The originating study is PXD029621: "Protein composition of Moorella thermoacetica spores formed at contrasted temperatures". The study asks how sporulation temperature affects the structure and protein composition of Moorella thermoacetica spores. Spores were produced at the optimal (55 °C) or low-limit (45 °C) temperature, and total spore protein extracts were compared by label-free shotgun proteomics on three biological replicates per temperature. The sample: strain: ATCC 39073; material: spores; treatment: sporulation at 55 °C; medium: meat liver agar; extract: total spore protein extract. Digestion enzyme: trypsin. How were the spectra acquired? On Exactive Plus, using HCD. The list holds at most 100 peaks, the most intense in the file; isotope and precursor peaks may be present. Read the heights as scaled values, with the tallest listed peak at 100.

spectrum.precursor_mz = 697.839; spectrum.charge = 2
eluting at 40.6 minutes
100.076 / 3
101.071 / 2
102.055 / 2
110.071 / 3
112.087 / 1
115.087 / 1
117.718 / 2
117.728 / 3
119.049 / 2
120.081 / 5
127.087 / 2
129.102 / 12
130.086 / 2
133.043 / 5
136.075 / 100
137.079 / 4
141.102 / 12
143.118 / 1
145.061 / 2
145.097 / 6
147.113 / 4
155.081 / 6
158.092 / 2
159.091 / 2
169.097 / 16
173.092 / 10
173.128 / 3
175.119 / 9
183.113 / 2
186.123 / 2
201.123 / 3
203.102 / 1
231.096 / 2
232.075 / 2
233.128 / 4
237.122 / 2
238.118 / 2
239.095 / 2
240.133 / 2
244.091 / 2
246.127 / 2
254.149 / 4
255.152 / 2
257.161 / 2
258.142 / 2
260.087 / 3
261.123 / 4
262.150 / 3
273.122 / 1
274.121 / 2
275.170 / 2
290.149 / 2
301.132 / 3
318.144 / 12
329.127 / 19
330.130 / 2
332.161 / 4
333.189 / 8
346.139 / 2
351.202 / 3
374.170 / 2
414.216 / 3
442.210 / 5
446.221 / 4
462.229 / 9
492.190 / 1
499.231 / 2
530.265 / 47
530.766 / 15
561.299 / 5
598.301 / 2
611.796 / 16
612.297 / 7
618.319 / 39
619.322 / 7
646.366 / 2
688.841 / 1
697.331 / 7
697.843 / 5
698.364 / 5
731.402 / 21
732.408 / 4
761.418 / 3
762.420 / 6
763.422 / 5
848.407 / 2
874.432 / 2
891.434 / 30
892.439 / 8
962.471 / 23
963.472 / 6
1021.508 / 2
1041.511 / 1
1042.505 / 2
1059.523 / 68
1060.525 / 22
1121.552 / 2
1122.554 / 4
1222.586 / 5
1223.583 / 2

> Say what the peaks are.
175.119 y1 +R | 262.150 y2 +S | 333.189 y3 +A | 462.229 y4 +E | 561.299 y5 +V | 618.319 y6 +G | 731.402 y7 +L | 891.434 y8 +C(+57.02) | 446.221 y8^2 | 962.471 y9 +A | 1059.523 y10 +P | 530.265 y10^2 | 1222.586 y11 +Y | 611.796 y11^2 | 173.092 b2 +AT | 158.092 y1-NH3 | 1041.511 y10-H2O | 1042.505 y10-NH3 | 155.081 b2-H2O | 318.144 b3-H2O | 145.097 a2 | 697.843 precursor^2 | 141.102 internal PA-CO | 169.097 internal PA | 232.075 internal AC(+57.02) | 233.128 internal YP-CO | 246.127 internal C(+57.02)L-CO | 261.123 internal YP | 274.121 internal C(+57.02)L | 329.127 internal PAC(+57.02) | 332.161 internal YPA | 442.210 internal PAC(+57.02)L | 492.190 internal YPAC(+57.02) | 499.231 internal PAC(+57.02)LG | 598.301 internal PAC(+57.02)LGV | 102.055 Imm-E | 112.087 Imm-R-NH3 | 133.043 Imm-C(cam) | 136.075 Imm-Y | 137.079 Imm-Y iso1 | 330.130 internal PAC(+57.02) iso1 | 530.766 y10^2 iso1 | 612.297 y11^2 iso1 | 619.322 y6 iso1 | 732.408 y7 iso1 | 892.439 y8 iso1 | 963.472 y9 iso1 | 1060.525 y10 iso1 | 1223.583 y11 iso1

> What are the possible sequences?
ATYPAC(+57.02)LGVEASR [confident, 99%]

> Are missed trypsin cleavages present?
None present.

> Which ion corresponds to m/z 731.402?
It is y7 at m/z 731.402: the last 7 residues (LGVEASR), charge 1+.